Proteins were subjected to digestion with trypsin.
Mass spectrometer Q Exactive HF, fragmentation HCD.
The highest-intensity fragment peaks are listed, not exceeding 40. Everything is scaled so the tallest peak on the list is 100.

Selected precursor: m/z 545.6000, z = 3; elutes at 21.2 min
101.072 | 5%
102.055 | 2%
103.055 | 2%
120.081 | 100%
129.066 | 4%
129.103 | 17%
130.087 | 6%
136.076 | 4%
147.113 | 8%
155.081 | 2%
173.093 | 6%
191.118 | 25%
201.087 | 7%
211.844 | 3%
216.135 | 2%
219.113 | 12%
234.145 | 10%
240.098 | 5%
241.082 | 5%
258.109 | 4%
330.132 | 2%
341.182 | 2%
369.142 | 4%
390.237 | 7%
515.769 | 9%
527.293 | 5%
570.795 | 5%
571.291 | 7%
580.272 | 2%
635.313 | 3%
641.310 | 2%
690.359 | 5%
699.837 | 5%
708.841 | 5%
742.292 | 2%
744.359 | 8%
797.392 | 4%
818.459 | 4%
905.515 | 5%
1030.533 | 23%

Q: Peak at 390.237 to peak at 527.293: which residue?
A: Subtraction gives 137.056, which matches the residue mass of histidine (H) (137.059).

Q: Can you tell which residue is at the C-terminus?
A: Lysine [K].

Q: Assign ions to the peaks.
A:
ion	m/z
y1+ +K	147.113
y2+ +S	234.145
y4+ +GV	390.237
y5+ +H	527.293
y6+ +Y	690.359
y7+ +K	818.459
y9+ +PD	1030.533
y9++	515.769
y12++ +EEQ	708.841
y13++ +A	744.359
b2+ +FA	219.113
y1-H2O+	129.103
y1-NH3+	130.087
y2-H2O+	216.135
y10-H2O++	570.795
y10-NH3++	571.291
y11-H2O++	635.313
y12-H2O++	699.837
a2+	191.118
internal AE-CO	173.093
internal AE	201.087
internal EQ-H2O	240.098
internal EQ	258.109
internal AEE	330.132
internal PDK	341.182
internal PDKYH	641.310
Imm-Q	101.072
Imm-E	102.055
Imm-F	120.081
Imm-Y	136.076

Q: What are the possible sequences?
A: FAEEQPDKYHGVSK [99%]